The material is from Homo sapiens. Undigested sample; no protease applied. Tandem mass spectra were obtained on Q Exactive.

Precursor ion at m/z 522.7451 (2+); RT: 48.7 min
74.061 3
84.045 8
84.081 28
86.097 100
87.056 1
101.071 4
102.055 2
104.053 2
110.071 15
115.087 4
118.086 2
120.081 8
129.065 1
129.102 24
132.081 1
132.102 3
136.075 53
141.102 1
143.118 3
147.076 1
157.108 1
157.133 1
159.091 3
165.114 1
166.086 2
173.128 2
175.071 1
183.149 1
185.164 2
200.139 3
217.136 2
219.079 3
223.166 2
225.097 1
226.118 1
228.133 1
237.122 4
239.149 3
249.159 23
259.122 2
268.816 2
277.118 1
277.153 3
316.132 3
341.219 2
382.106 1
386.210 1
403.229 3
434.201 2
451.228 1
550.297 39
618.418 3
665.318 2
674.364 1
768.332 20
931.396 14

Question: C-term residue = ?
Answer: That is phenylalanine (F).

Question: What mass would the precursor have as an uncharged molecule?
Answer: M = (m/z − 1.00728) × 2 = 1043.476 Da.

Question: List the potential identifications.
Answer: IYCDVREF
Estimated confidence: 99%

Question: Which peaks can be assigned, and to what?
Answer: 84.045 [immonium E-H2O], 86.097 [immonium L/I], 102.055 [immonium E], 120.081 [immonium F], 136.075 [immonium Y], 166.086 [y1], 249.159 [a2], 277.118 [y2-H2O], 277.153 [b2], 382.106 [int. YCD], 434.201 [y3-NH3], 451.228 [y3], 550.297 [y4], 665.318 [y5], 768.332 [y6], 931.396 [y7]

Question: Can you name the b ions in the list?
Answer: b2.

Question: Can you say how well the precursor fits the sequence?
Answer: The calculated m/z equals 522.7446; accordingly, the error equals +1.0 ppm.

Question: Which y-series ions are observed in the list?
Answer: y1, y3, y4, y5, y6 and y7.